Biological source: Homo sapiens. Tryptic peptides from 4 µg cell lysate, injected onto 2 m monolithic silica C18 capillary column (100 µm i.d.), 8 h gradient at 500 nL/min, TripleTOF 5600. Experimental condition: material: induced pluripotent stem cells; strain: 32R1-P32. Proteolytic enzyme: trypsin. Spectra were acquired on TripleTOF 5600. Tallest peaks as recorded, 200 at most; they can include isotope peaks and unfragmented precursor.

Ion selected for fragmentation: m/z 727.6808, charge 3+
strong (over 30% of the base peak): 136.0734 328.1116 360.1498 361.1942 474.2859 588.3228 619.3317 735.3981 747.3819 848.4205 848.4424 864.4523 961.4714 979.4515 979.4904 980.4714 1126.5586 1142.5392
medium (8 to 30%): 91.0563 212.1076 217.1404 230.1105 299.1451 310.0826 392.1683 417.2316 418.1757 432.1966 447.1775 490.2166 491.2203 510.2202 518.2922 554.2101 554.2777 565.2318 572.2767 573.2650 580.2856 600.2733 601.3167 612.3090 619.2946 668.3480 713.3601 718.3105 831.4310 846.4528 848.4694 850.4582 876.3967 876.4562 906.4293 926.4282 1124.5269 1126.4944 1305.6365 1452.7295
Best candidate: INAWDLYYYMTQTEELK
Reliability: 99%
Competing matches: -
Mods: none | Calculated monoisotopic mass: 2180.0136 Da | Cleavages seen: 8 of 16 | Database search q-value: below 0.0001 | Protein: Neurolysin, mitochondrial (NLN, Q9BYT8) | Residues: 356-372 | Taxon: Homo sapiens | Observed mass: 2180.021 Da
Peak identities: [(518.2922, "y(4)+"), (619.3317, "y(5)+ +T"), (747.3819, "y(6)+ +Q"), (848.4424, "y(7)+ +T"), (979.4904, "y(8)+ +M"), (1142.5392, "y(9)+ +Y"), (600.2733, "b(5)+"), (713.3601, "b(6)+ +L"), (601.3167, "y(5)-H2O+"), (961.4714, "y(8)-H2O+"), (1124.5269, "y(9)-H2O+"), (136.0734, "immonium Y")]